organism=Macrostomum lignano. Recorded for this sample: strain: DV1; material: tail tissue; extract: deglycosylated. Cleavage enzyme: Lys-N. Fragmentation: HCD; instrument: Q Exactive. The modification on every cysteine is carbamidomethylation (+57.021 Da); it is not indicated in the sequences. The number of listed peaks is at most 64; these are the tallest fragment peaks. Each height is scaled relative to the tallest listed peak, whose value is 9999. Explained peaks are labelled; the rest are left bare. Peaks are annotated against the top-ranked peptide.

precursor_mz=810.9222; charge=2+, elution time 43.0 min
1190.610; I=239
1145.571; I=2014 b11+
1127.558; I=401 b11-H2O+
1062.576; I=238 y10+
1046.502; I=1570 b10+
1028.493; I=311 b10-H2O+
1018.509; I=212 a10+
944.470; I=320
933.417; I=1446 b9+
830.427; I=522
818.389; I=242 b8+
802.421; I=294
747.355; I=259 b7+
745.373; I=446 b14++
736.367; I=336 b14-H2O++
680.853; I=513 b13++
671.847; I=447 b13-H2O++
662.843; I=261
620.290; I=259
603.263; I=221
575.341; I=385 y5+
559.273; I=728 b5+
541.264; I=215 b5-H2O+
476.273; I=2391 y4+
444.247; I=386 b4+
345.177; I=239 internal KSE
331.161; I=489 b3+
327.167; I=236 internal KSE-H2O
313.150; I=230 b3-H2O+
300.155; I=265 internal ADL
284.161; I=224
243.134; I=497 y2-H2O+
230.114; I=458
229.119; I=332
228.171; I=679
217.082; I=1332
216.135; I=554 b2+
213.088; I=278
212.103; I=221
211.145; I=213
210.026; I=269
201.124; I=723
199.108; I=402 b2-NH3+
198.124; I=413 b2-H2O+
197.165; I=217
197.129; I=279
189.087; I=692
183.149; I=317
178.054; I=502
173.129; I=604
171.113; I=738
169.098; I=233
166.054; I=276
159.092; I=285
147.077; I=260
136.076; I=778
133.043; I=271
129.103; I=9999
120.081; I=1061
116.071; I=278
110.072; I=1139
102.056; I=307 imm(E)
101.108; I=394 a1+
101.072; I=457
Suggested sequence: KSDLDSTADLVKSEL (almost certain)
Mods: none; Elemental formula: C68H117N17O28; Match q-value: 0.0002; Source protein: Peptidyl-prolyl cis-trans isomerase (BOX15_Mlig012324g1, A0A267GXI0); Species: Macrostomum lignano